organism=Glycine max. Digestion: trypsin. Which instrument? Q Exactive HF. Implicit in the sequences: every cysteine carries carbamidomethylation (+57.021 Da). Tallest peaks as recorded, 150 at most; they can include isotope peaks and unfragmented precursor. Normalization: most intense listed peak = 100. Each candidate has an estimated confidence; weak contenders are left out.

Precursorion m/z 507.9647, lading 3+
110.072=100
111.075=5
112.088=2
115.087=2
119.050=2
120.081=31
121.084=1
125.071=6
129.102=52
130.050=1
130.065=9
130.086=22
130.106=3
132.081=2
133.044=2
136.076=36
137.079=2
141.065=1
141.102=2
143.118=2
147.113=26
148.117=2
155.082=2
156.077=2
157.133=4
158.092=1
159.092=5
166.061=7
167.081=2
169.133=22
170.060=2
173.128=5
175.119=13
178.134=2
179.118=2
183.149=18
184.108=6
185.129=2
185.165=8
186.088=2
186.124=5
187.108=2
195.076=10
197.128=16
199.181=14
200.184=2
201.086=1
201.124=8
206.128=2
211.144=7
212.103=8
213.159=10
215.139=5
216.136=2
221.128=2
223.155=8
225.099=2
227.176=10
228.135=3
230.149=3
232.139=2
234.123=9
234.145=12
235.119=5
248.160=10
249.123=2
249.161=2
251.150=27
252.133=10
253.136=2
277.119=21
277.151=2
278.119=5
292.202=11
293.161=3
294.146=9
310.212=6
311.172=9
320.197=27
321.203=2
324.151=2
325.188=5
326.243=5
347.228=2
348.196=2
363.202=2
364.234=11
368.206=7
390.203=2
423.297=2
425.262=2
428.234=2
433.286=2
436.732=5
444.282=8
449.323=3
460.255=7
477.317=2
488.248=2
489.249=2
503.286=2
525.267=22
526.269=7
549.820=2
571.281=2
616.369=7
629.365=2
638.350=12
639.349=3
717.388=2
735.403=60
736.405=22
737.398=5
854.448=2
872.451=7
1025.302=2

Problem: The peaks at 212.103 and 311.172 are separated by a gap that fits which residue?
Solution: The step is 99.069; valine (V) has residue mass 99.068 and matches it.

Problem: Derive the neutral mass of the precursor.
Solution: 1520.872 Da, found by subtracting 1.00728 from the m/z and multiplying the difference by 3.

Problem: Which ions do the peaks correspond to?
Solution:
y1 147.113
y2 248.160
y5 525.267
y6 638.350
y7 735.403
y7++ 368.206
y8++ 436.732
y10++ 549.820
b2 212.103
b3 311.172
y1-H2O 129.102
y1-NH3 130.086
y2-H2O 230.149
y7-H2O 717.388
y8-H2O 854.448
b2-NH3 195.076
b3-H2O 293.161
b3-NH3 294.146
a2 184.108
int PV-CO 169.133
int PL-CO 183.149
int VL-CO 185.165
int PV 197.128
int LL-CO 199.181
int PL 211.144
int VL 213.159
int LH-CO 223.155
int LL 227.176
int LGG 228.135
int HP 235.119
int LH 251.150
int PVL 310.212
int PLGG 325.188
int VLL 326.243
int LLH 364.234
int PVLL 423.297
int LLLH 477.317
int PLGGY 488.248
imm(H) 110.072
imm(Y) 136.076
imm(H) 13C 111.075
imm(Y) 13C 137.079
y1 13C 148.117
int LL-CO 13C 200.184
y2 13C 249.161
y5 13C 526.269
y6 13C 639.349
y7 13C 736.405

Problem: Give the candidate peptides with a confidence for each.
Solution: NPVLLLHPLGGYTK (99%)